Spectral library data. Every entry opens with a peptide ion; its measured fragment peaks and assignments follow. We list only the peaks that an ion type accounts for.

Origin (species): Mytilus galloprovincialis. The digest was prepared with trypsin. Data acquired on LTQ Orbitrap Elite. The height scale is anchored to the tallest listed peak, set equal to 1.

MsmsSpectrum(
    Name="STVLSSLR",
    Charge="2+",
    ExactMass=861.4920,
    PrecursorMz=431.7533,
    mz=[158.092,161.092,171.076,175.119,185.165,189.087,213.159,270.145,271.177,288.156,288.204,358.208,375.236,401.238,444.256,462.267,557.339,575.351,656.408,674.419],
    intensity=[0.132,0.270,0.196,0.308,0.114,0.152,0.030,0.269,0.116,0.052,0.036,0.085,0.070,0.064,0.076,0.662,0.058,1.000,0.098,0.620],
    annotation=["y1-17","a2","b2-18","y1","internal-VL-28","b2","internal-VL","b3-18","y2-17","b3","y2","y3-17","y3","b4","y4-18","y4","y5-18","y5","y6-18","y6"]
)
ID confidence: 99%

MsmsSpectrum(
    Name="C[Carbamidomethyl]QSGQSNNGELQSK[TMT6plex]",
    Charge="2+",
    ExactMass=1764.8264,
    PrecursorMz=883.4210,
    mz=[101.071,133.043,145.061,186.088,198.087,216.099,230.170,255.109,261.102,271.087,272.070,273.119,283.105,289.096,301.115,358.119,359.102,376.128,376.275,415.139,416.125,433.149,463.307,544.183,561.203,573.354,574.338,591.366,704.450,815.482,833.489,890.514,987.526,1004.558,1101.566,1118.603,1187.620,1188.604,1205.627,1373.690,1390.703,1460.725,1477.734],
    intensity=[0.115,0.478,0.059,0.055,0.131,0.064,0.363,0.074,0.060,0.054,0.200,0.138,0.050,0.595,0.060,0.043,0.080,0.254,0.404,0.087,0.045,0.093,1.000,0.036,0.033,0.073,0.224,0.942,0.799,0.055,0.329,0.700,0.101,0.431,0.104,0.336,0.097,0.172,0.452,0.063,0.076,0.047,0.272],
    annotation=["immonium Q","a1","internal-SG","internal-GQ","internal-QS-18","internal-QS","tag ion","internal-QSG-18","a2","b2-18","b2-17","internal-QSG","internal-NGE-18","b2","internal-NGE","b3-18","b3-17","b3","y1","b4-18","b4-17","b4","y2","b5-17","b5","y3-18","y3-17","y3","y4","y5-18","y5","y6","y7-17","y7","y8-17","y8","y9-18","y9-17","y9","y11-17","y11","y12-17","y12"]
)
ID confidence: 99%

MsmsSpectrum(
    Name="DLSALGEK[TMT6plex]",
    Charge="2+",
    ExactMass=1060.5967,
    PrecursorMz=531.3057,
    mz=[102.054,143.118,157.133,159.076,171.113,185.128,187.071,201.123,229.118,230.170,242.151,254.150,272.160,282.144,298.140,300.154,316.150,369.176,376.276,387.187,505.318,544.329,562.339,657.416,675.423,746.462,833.493],
    intensity=[0.026,0.015,0.053,0.068,0.018,0.019,0.015,0.796,0.264,0.268,0.015,0.023,0.024,0.030,0.428,0.020,0.102,0.104,0.266,0.018,0.146,0.025,1.000,0.013,0.374,0.140,0.132],
    annotation=["immonium E","internal-LG-28","internal-AL-28","internal-SA","internal-LG","internal-AL","internal-GE","a2","b2","tag ion","internal-ALG","internal-LSA-18","internal-LSA","internal-LGE-18","b3-18","internal-LGE","b3","b4-18","y1","b4","y2","y3-18","y3","y4-18","y4","y5","y6"]
)
ID confidence: 99%

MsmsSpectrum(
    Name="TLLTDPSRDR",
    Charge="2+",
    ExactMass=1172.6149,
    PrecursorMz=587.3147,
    mz=[112.087,158.093,175.119,187.144,197.129,215.139,272.136,273.120,290.146,328.224,341.194,456.222,516.255,533.280,612.323,613.305,630.333,728.331,745.357,828.407,829.382,846.409,941.483,942.466,959.488,999.507],
    intensity=[0.034,0.056,0.405,1.000,0.071,0.311,0.022,0.016,0.029,0.017,0.017,0.200,0.090,0.016,0.153,0.519,0.351,0.052,0.027,0.018,0.165,0.085,0.019,0.125,0.081,0.039],
    annotation=["immonium R-17","y1-17","y1","a2","b2-18","b2","y2-18","y2-17","y2","b3","internal-PSR","internal-DPSR","y4-17","y4","y5-18","y5-17","y5","y6-17","y6","y7-18","y7-17","y7","y8-18","y8-17","y8","b9"]
)
ID confidence: 99%